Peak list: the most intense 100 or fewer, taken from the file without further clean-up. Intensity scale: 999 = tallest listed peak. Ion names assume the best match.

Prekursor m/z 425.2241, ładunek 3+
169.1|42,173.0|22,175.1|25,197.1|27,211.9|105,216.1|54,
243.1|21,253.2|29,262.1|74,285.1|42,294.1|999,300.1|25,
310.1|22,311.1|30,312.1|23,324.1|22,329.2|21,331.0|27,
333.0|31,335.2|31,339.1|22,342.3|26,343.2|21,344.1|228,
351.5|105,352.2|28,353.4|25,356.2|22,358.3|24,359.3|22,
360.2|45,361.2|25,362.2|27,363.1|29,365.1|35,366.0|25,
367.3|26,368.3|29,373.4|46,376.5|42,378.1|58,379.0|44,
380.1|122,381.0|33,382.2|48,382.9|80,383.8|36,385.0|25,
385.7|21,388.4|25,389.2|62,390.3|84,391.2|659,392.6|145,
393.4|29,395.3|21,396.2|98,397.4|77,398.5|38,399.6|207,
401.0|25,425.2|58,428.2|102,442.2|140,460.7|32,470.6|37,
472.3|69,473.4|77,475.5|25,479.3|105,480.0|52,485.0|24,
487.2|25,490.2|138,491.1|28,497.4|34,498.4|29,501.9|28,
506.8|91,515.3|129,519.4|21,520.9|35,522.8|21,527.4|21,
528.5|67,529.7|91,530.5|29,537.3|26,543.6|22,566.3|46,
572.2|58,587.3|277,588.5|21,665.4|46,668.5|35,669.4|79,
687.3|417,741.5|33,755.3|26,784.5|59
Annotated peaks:
| m/z | ion |
|---|---|
| 175.1 | y1 |
| 262.1 | y2 |
| 391.2 | y3 |
| 490.2 | y4 |
| 587.3 | y5 |
| 294.1 | y5++ |
| 351.5 | y6++ |
| 380.1 | y7++ |
| 529.7 | y9++ |
| 396.2 | y10+++ |
| 216.1 | b2 |
| 329.2 | b3 |
| 515.3 | b4 |
| 687.3 | b6 |
| 344.1 | b6++ |
| 392.6 | b7++ |
| 442.2 | b8++ |
| 506.8 | b9++ |
| 491.1 | y4 M+1 |
Putative IDs:
#1 SKLWGDPVESR (confident)
Modified residues: none | Formula: C56H88N16O18 | Calculated mass: 1272.6463 Da | Share of listed intensity explained: 54% | Neutral mass: 1272.650 Da | Order taken from the database: none

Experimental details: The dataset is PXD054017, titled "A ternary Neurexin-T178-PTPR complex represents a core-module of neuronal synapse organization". The study covers Mus musculus and Rattus norvegicus. The sample: material: brain membrane fraction; treatment: affinity purification with anti-CAC1E; method: Orbitrap Elite, CID top10. The proteins underwent trypsin digestion. Fragmentation method: CID. Fragment m/z values are accurate only to about 0.5.